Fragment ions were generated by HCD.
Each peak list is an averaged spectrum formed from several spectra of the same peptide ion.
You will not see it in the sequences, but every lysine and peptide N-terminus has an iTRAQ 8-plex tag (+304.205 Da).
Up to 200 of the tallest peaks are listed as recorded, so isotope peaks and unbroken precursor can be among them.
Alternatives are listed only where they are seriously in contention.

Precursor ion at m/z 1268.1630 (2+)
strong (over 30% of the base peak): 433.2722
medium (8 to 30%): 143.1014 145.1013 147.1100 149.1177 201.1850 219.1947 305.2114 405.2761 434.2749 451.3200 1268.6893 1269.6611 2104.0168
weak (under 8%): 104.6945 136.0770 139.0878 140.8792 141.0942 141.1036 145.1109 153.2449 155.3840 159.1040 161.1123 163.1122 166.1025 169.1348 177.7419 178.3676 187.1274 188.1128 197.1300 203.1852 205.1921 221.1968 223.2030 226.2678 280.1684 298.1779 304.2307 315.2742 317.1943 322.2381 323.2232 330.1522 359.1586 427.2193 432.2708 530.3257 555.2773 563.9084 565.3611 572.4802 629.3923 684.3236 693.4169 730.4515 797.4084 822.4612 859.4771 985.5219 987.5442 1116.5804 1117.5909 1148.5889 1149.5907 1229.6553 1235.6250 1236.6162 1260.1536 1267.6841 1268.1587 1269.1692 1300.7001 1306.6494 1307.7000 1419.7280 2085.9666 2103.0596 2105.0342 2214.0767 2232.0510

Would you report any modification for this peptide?
No reportable modification.

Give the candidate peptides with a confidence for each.
QPVTEQEIASYYEQNK
Confidence: 99%

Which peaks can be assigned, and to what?
Imm-Y (136.0770) | int(PV-CO) (169.1348) | int(PV) (197.1300) | int(PVT-H2O) (280.1684) | int(PVT) (298.1779) | cleaved tag (305.2114) | int(TEQ) (359.1586) | a1 (405.2761) | int(PVTE) (427.2193) | b1 (433.2722) | b1 isotope (434.2749) | y1 (451.3200) | b2 (530.3257) | int(PVTEQ) (555.2773) | y2 (565.3611) | b3 (629.3923) | int(PVTEQE) (684.3236) | y3 (693.4169) | b4 (730.4515) | y4 (822.4612) | b5 (859.4771) | y5 (985.5219) | b6 (987.5442) | b7 (1116.5804) | b7 isotope (1117.5909) | y6 (1148.5889) | y6 isotope (1149.5907) | b8 (1229.6553) | y7 (1235.6250) | y7 isotope (1236.6162) | precursor²⁺ (1268.1587) | b9 (1300.7001) | y8 (1306.6494) | y9 (1419.7280) | y15 (2103.0596)